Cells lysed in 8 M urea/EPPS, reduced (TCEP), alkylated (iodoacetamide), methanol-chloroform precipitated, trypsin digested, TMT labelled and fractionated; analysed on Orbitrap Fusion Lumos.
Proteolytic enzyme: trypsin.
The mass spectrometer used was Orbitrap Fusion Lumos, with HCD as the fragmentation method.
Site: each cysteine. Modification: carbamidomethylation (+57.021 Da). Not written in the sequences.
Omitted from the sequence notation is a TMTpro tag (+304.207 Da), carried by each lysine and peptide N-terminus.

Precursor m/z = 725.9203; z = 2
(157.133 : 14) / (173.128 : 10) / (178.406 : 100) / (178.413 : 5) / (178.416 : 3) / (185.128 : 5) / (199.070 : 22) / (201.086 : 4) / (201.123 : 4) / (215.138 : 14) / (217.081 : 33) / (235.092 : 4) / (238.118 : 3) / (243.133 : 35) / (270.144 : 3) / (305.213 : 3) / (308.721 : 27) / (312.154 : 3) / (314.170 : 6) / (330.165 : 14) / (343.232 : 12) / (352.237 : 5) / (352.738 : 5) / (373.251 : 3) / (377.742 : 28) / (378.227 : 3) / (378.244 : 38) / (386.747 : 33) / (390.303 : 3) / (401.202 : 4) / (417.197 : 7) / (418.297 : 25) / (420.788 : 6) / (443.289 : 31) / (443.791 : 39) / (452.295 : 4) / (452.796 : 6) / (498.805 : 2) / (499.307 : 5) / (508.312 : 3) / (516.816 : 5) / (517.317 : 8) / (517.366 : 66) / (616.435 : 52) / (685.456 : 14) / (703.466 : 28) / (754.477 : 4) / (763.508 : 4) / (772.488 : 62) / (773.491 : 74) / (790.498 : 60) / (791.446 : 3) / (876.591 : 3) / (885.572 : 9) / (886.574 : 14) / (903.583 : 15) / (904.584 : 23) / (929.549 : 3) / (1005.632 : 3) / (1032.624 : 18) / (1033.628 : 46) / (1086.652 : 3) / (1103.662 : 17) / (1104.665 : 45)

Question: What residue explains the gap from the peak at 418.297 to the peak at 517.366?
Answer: Peak-to-peak difference 99.069; matches valine (V), residue mass 99.068.

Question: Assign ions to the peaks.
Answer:
217.08 y2-H2O
235.09 y2
305.21 tag ion
314.17 internal LEA
330.17 y3-H2O
390.30 a1
401.20 y4-H2O
417.20 internal SSLE
418.30 b1
517.37 b2
616.44 b3
685.46 b4-H2O
703.47 b4
772.49 b5-H2O
790.50 b5
885.57 b6-H2O
903.58 b6
1032.62 b7
1103.66 b8

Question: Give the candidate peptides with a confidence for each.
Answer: LVVSSLEALES, probability 99%

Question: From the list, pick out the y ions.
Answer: y2.

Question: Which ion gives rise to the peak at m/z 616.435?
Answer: Peak at m/z 616.435, assigned b3: the first 3 residues (LVV), charge 1+.

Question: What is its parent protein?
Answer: E3 ubiquitin-protein ligase UBR4 (UBR4, Q5T4S7), residues 2478 to 2488.

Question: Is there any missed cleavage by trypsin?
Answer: No, none.